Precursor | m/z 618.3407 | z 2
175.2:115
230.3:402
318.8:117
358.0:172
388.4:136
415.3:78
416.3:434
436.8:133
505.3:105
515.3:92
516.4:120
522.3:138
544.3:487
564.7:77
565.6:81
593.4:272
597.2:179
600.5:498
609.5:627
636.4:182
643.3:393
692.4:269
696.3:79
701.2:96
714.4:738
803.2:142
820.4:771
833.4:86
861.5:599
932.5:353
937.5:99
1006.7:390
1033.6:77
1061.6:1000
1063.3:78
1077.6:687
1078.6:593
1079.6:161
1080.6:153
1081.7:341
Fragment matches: y1 = 175.2; a1 = 388.4; b1 = 416.3; y4-NH3 = 505.3; a2 = 516.4; y4 = 522.3; b2 = 544.3; y5 = 593.4; precursor-H2O^2 = 609.5; b3 = 643.3; y6 = 692.4; b4-H2O = 696.3; b4 = 714.4; y7 = 820.4; b5 = 861.5; b6 = 932.5; a7 = 1033.6; b7 = 1061.6
Best candidate: [TMT6plex]-WQVAFAER - almost certain, 99%
PTMs: a TMT 6/10/11-plex tag on the N-terminus; Formula: C55[13C]4H87N14[15N]O14; Cleavages seen: 7 of 7; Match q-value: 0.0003; Order taken from the database: none

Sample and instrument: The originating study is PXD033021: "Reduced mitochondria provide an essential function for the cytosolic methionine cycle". Biological source: Paratrimastix pyriformis. Recorded for this sample: material: cells; tmt channels: differential centrifugation subcellular fractions (LOPIT). The peptides come from proteins digested with trypsin. The spectra come from Orbitrap Fusion, and fragmentation was by CID. The fragment scans are low resolution (about ±0.5 m/z).